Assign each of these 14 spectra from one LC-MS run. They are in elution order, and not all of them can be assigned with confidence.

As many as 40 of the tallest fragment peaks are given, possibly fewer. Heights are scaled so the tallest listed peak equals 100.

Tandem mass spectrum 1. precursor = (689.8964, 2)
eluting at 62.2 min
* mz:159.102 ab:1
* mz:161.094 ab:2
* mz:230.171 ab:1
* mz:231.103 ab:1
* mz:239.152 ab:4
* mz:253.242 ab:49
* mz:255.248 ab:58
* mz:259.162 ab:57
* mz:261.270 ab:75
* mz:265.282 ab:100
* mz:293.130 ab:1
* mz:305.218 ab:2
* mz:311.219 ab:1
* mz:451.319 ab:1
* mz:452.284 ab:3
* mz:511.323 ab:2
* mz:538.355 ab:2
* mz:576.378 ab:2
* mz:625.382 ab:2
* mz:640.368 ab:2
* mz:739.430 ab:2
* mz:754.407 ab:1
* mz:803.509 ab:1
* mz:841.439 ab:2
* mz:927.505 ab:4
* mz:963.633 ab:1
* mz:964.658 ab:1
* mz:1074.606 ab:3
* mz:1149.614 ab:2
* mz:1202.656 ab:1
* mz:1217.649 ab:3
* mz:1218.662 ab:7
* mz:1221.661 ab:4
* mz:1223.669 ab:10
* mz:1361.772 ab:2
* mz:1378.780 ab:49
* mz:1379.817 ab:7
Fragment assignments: 451.32 (y1); 538.36 (y2); 625.38 (y3); 739.43 (y4); 927.51 (y6); 452.28 (b1); 640.37 (b3); 754.41 (b4); 841.44 (b5); 511.32 (a2); 1378.78 (precursor)
Possible peptides:
- (+304.21)-FSTNSSK(+304.21) (high, 90%)

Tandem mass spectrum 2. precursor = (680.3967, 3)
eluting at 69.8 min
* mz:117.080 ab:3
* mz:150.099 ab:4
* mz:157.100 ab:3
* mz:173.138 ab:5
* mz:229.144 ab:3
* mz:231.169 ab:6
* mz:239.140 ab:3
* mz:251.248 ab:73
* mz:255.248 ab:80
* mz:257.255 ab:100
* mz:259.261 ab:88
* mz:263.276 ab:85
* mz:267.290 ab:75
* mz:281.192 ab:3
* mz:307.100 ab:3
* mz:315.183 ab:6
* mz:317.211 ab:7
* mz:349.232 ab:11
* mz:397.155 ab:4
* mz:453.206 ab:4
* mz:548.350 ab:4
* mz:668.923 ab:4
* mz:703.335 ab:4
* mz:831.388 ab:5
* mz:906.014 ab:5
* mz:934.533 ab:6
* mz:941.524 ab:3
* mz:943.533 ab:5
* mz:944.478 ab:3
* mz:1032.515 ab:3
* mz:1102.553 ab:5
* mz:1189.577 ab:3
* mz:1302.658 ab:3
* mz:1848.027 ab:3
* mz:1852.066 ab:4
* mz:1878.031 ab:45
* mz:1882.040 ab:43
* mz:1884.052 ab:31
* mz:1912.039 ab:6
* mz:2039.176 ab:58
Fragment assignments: 703.34 (y6); 831.39 (y7); 944.48 (y8); 1102.55 (y10); 1189.58 (y11); 1302.66 (y12); 548.35 (b5 2+); 668.92 (b7 2+); 1848.03 (b12-NH3); 2039.18 (precursor)
Possible peptides:
- (+304.21)-K(+304.21)ISASLQSQSPER (high, 90%)

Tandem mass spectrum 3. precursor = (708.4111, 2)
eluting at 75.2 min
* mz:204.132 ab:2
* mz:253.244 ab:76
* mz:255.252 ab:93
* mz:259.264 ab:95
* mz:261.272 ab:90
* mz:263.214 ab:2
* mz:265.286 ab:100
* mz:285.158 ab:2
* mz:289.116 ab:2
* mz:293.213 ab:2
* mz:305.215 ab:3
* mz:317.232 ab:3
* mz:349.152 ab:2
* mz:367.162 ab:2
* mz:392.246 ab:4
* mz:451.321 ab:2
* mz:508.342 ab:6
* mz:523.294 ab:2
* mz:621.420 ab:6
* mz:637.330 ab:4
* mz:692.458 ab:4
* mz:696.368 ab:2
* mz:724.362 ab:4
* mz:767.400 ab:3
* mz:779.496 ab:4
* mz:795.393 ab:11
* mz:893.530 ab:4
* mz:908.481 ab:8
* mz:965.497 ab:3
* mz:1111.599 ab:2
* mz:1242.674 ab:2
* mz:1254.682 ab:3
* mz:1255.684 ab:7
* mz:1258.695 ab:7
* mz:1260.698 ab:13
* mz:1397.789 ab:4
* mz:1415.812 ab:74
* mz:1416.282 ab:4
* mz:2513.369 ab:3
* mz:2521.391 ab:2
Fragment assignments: 451.32 (y1); 508.34 (y2); 621.42 (y3); 692.46 (y4); 779.50 (y5); 893.53 (y6); 392.25 (b1); 523.29 (b2); 637.33 (b3); 724.36 (b4); 795.39 (b5); 908.48 (b6); 965.50 (b7); 696.37 (a4); 767.40 (a5); 1415.81 (precursor); 305.22 (intact tag)
Possible peptides:
- (+304.21)-SMNSALGK(+304.21) (high, 90%)

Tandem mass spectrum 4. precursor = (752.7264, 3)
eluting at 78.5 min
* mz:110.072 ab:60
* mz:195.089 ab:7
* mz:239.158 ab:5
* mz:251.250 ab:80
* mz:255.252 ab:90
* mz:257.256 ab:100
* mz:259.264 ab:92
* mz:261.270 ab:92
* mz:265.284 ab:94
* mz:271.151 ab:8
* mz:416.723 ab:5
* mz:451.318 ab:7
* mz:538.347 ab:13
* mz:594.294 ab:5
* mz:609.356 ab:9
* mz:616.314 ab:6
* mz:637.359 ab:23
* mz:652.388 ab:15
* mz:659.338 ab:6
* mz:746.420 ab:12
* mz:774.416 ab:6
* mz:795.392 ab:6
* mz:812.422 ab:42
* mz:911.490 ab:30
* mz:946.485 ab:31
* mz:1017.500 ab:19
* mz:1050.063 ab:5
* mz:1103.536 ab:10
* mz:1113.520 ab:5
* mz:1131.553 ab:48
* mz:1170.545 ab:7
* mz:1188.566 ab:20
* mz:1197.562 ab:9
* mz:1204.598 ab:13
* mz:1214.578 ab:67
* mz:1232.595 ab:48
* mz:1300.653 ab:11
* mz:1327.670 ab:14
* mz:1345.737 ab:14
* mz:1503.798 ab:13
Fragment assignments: 451.32 (y1); 538.35 (y2); 652.39 (y3); 812.42 (y4); 911.49 (y5); 637.36 (b3); 774.42 (b4); 1017.50 (b7); 1131.55 (b8); 1232.60 (b9); 795.39 (y4-NH3); 1113.52 (b8-H2O); 1214.58 (b9-H2O); 1327.67 (b10-H2O); 609.36 (a3); 746.42 (a4); 1204.60 (a9); 110.07 (imm. H)
Possible peptides:
- (+304.21)-FNAHGDANTIVC(+57.02)NSK(+304.21) (very high, 99%)

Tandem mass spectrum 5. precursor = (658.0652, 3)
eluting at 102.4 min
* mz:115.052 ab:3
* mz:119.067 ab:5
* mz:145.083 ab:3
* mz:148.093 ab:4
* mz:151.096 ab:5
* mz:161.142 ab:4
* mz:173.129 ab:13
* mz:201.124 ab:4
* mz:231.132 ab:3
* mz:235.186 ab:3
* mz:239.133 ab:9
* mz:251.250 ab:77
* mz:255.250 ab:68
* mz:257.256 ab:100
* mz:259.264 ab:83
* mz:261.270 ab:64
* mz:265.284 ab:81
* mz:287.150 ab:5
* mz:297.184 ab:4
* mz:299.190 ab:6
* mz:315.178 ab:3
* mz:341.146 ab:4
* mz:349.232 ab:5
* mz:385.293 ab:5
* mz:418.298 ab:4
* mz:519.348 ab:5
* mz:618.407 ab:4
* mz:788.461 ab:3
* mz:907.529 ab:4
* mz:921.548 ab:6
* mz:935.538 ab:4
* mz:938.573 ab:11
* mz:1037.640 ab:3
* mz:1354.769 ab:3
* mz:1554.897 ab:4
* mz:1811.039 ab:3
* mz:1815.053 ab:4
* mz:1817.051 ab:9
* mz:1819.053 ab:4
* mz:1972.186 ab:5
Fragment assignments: 938.57 (y5); 1037.64 (y6); 1354.77 (y9); 1554.90 (y11); 418.30 (b1); 519.35 (b2); 618.41 (b3); 935.54 (b6); 921.55 (y5-NH3)
Possible peptides:
- (+304.21)-ITVTSEVPFSK(+304.21)R (high, 90%)

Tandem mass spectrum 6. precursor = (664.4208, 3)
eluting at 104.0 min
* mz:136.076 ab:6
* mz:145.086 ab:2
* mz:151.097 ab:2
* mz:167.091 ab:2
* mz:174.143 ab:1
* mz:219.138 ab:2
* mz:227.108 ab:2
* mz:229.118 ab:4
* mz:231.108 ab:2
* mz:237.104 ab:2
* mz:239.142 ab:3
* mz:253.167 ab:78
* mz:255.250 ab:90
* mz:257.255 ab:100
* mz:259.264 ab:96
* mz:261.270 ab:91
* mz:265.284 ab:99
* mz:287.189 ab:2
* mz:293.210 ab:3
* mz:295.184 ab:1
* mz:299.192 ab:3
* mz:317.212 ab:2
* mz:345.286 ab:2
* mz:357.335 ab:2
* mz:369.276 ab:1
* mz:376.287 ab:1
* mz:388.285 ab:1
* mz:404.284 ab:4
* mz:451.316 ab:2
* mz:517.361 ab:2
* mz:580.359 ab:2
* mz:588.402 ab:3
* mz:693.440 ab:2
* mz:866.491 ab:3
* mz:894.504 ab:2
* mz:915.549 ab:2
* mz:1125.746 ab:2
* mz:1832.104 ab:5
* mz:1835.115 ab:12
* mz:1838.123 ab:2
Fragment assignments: 451.32 (y1); 580.36 (y2); 693.44 (y3); 1125.75 (y4); 404.28 (b1); 517.36 (b2); 588.40 (b3); 866.49 (b5); 376.29 (a1); 136.08 (imm. Y)
Possible peptides:
- (+304.21)-VLAYDK(+304.21)LEK(+304.21) (high, 90%)

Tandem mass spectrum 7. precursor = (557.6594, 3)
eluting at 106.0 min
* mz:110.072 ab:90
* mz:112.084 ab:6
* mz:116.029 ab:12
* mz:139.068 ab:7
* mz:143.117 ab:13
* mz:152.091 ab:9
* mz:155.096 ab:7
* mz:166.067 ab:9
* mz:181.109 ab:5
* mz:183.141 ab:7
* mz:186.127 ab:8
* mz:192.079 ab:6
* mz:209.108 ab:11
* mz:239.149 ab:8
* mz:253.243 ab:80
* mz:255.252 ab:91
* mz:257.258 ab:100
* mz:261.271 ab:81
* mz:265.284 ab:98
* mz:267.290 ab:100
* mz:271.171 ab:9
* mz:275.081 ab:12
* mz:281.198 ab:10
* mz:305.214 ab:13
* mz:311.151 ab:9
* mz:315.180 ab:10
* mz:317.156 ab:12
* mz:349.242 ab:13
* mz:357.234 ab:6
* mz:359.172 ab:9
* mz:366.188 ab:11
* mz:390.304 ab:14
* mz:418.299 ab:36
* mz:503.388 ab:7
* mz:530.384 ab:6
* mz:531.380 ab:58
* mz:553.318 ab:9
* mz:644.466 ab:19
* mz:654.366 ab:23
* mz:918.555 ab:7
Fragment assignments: 553.32 (y5); 654.37 (y6); 418.30 (b1); 531.38 (b2); 644.47 (b3); 366.19 (y3-NH3); 390.30 (a1); 503.39 (a2); 110.07 (imm. H); 305.21 (intact tag)
Possible peptides:
- (+304.21)-LIIC(+57.02)NVTGIAHR (very high, 99%)

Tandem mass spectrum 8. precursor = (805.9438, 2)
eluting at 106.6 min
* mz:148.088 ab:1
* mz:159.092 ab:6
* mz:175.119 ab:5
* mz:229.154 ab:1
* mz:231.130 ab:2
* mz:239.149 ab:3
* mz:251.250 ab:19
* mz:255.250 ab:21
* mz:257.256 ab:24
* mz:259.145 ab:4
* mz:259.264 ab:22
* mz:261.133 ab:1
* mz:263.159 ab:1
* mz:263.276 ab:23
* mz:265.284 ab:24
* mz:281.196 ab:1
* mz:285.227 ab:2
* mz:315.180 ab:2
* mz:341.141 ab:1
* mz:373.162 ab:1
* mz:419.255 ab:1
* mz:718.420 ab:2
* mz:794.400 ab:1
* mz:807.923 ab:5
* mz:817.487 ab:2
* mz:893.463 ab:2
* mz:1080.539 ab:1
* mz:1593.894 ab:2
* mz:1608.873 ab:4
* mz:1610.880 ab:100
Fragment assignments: 175.12 (y1); 794.40 (y8); 893.46 (y9); 419.26 (b1); 718.42 (b3); 817.49 (b4); 1610.88 (precursor); 159.09 (imm. W)
Possible peptides:
- (+304.21)-NLWVSGLSSSTR (high, 90%)

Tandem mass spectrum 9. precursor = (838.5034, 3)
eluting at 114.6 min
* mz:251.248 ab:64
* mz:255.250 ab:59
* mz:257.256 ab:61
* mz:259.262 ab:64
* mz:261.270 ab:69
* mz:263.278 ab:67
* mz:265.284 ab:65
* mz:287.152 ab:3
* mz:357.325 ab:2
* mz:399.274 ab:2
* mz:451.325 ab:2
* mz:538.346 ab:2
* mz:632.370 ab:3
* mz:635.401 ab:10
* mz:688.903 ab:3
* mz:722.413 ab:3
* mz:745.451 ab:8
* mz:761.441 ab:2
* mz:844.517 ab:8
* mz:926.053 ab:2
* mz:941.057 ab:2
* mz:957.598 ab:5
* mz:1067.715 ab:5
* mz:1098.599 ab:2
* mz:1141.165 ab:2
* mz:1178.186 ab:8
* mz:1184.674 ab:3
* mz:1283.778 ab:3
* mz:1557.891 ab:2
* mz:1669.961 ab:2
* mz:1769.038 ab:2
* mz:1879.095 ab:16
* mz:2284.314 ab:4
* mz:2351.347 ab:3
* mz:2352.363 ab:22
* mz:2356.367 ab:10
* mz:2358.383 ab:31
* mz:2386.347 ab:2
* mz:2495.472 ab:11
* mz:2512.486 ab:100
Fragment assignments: 451.33 (y1); 538.35 (y2); 635.40 (y3); 1067.72 (y4); 1283.78 (y6); 722.41 (y7 2+); 1669.96 (y9); 1769.04 (y10); 632.37 (b3); 745.45 (b4); 844.52 (b5); 957.60 (b6); 1879.10 (b11)
Possible peptides:
- (+304.21)-NVNLVLLC(+57.02)SEK(+304.21)PSK(+304.21) (high, 90%)

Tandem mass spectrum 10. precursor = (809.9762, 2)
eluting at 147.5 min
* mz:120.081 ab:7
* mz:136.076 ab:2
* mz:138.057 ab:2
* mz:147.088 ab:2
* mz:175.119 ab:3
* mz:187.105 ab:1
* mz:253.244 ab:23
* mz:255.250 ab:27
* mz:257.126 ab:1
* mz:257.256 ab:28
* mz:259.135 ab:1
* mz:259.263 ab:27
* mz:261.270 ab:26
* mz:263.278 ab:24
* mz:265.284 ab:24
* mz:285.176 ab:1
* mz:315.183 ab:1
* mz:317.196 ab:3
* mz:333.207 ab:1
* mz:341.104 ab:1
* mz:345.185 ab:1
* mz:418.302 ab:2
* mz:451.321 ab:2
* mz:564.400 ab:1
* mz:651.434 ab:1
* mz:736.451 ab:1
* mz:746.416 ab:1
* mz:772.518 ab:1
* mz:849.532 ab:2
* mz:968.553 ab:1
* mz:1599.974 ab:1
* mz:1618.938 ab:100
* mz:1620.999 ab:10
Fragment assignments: 175.12 (y1); 746.42 (y7); 1618.94 (precursor)
Possible peptides:
- (+304.21)-AAALLEQVASSVR (low, 60%)

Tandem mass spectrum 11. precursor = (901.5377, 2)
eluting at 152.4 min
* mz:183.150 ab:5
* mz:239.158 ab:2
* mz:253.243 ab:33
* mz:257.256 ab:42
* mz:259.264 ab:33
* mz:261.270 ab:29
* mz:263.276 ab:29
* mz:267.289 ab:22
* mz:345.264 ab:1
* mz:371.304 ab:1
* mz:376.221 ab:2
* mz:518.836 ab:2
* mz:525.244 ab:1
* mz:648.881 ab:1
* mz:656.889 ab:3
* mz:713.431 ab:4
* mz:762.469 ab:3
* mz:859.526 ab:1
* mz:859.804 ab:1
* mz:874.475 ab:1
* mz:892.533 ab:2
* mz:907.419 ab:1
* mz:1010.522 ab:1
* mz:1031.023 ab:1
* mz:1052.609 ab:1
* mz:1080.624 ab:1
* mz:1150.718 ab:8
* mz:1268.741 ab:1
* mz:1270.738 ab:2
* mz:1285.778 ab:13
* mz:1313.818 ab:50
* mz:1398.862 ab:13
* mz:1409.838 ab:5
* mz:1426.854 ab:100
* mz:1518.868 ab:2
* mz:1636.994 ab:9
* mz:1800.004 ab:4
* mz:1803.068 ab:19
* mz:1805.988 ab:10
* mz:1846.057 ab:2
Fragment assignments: 376.22 (y3); 1150.72 (b5); 1426.85 (b7); 762.47 (b8 2+); 1636.99 (b9); 648.88 (b6-NH3 2+); 1409.84 (b7-NH3); 1398.86 (a7); 892.53 (precursor-H2O 2+)
Possible peptides:
- (+304.21)-AK(+304.21)IDNYIPIF (high, 90%)

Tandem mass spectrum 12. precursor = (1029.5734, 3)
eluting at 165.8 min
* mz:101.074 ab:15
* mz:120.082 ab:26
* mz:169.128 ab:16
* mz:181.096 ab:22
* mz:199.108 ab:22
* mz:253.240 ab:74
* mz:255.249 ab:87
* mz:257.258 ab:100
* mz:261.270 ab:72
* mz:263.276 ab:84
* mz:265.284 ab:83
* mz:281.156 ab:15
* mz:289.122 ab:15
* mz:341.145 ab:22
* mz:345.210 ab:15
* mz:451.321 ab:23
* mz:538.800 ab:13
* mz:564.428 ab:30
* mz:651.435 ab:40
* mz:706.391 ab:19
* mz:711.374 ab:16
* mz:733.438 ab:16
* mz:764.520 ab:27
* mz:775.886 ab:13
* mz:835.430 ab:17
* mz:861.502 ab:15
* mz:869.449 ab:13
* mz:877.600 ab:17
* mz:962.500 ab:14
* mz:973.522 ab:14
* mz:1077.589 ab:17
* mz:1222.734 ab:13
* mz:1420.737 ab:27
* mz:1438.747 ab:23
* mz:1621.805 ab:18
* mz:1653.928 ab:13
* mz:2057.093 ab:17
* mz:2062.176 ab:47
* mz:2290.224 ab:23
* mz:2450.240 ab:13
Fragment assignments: 451.32 (y1); 651.44 (y3); 764.52 (y4); 877.60 (y5)
Possible peptides:
- (+304.21)-LDQAGEVLYQAC(+57.02)NAVTTAILTVK(+304.21) (low, 60%)

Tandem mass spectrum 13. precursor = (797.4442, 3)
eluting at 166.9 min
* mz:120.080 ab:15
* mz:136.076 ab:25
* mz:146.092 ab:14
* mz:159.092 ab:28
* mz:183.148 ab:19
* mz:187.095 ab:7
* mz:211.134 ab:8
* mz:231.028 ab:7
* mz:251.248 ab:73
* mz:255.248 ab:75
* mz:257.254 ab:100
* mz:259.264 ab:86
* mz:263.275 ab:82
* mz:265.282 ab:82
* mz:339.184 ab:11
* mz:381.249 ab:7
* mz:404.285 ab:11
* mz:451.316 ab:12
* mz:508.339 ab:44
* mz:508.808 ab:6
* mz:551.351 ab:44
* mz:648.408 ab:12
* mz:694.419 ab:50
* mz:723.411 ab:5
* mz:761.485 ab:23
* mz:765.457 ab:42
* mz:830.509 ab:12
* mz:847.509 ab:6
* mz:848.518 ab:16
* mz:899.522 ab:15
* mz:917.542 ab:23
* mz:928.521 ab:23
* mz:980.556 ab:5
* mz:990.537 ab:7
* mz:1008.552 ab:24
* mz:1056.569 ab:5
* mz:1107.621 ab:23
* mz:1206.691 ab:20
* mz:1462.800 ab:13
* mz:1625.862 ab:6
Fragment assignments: 451.32 (y1); 508.34 (y2); 694.42 (y3); 765.46 (y4); 928.52 (y5); 1056.57 (y6); 404.29 (b1); 551.35 (b2); 648.41 (b3); 761.49 (b4); 848.52 (b5); 1008.55 (b6); 1107.62 (b7); 1206.69 (b8); 1462.80 (b10); 1625.86 (b11); 830.51 (b5-H2O); 990.54 (b6-H2O); 980.56 (a6); 120.08 (imm. F); 136.08 (imm. Y); 159.09 (imm. W)
Possible peptides:
- (+304.21)-VFPLSC(+57.02)VVQQYAWGK(+304.21) (very high, 99%)

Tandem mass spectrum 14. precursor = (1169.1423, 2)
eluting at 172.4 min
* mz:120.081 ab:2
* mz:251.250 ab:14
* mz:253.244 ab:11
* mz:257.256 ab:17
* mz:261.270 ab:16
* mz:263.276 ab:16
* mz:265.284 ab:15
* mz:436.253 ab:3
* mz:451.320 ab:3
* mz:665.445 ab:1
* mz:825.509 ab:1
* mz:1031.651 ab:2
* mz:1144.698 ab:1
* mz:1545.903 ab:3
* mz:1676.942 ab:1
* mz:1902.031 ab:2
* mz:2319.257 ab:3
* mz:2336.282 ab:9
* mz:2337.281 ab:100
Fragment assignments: 451.32 (y1); 825.51 (y4); 1902.03 (y14); 436.25 (b1); 2337.28 (precursor); 120.08 (imm. F)
Possible peptides:
- (+304.21)-MPFTLAGDVFELNFK(+304.21) (low, 60%)

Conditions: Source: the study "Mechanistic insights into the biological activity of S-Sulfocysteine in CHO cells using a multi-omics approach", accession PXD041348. The sample was taken from Cricetulus griseus. Recorded for this sample: run type: fraction series; strain: CHO-K1 GS; material: cells; extract: tryptic peptides, high pH reversed-phase fraction; fraction: fraction 4. Proteins were cut into peptides with trypsin. Data acquired on timsTOF Pro.